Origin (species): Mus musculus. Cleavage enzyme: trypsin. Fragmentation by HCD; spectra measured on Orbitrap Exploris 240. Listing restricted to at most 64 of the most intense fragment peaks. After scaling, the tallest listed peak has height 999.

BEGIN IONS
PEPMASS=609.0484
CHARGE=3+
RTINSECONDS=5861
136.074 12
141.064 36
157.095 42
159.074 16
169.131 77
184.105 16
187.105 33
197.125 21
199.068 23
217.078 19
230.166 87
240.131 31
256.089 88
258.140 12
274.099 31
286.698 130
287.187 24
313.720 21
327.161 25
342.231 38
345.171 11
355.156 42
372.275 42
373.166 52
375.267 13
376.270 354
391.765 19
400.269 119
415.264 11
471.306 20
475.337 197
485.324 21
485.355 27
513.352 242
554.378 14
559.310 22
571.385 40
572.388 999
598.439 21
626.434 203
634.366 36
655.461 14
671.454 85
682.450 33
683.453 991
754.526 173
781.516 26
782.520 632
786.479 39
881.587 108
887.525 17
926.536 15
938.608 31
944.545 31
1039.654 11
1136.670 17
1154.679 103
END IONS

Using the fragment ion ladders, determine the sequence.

The neutral mass calculated from the precursor m/z 609.0484 and charge 3+ is 1824.123 Da.

y-ion ladder, read starting at the C-terminus, from H2O plus a proton (19.018):
y1 376.270: +357.252 = K(+229.16)
y2 475.337: +99.067 = V
y3 572.388: +97.051 = P
y4 671.454: +99.066 = V
y5 786.479: +115.025 = D
y6 887.525: +101.046 = T
y7 944.545: +57.020 = G
Last y -> MH+ (whole peptide): 880.59 = a gap, not read here

b ions read from the N-terminal end; the starting point is a proton (1.007):
b1 287.187: +286.180 = G with the terminal +229.16
b2 400.269: +113.082 = L/I
b3 513.352: +113.083 = L/I
b4 626.434: +113.082 = L/I
b5 683.453: +57.019 = G
b6 782.520: +99.067 = V
b7 881.587: +99.067 = V
b8 938.608: +57.021 = G
b9 1039.654: +101.046 = T
b10 1154.679: +115.025 = D

With a calculated mass of 1824.149 Da, [+229.1629]-GILLGVVGTDVPVK[+229.1629] is the matched peptide. Telling L from I takes more than these masses.

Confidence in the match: confident, 99%
Ions assigned: [(141.064, "GT-H2O internal"), (157.095, "GV internal"), (159.074, "GT internal"), (169.131, "VP-CO internal"), (197.125, "VP internal"), (199.068, "TD-H2O internal"), (217.078, "TD internal"), (230.166, "cleaved tag"), (240.131, "VGT-H2O internal"), (256.089, "GTD-H2O internal"), (258.140, "VGT internal"), (274.099, "GTD internal"), (286.698, "y3²⁺"), (287.187, "b1"), (372.275, "a2"), (373.166, "VGTD internal"), (376.270, "y1"), (400.269, "b2"), (475.337, "y2"), (485.355, "a3"), (513.352, "b3"), (554.378, "y3-H2O"), (572.388, "y3"), (598.439, "a4"), (626.434, "b4"), (655.461, "a5"), (671.454, "y4"), (683.453, "b5"), (754.526, "a6"), (782.520, "b6"), (786.479, "y5"), (881.587, "b7"), (887.525, "y6"), (926.536, "y7-H2O"), (938.608, "b8"), (944.545, "y7"), (1039.654, "b9"), (1136.670, "b10-H2O"), (1154.679, "b10")]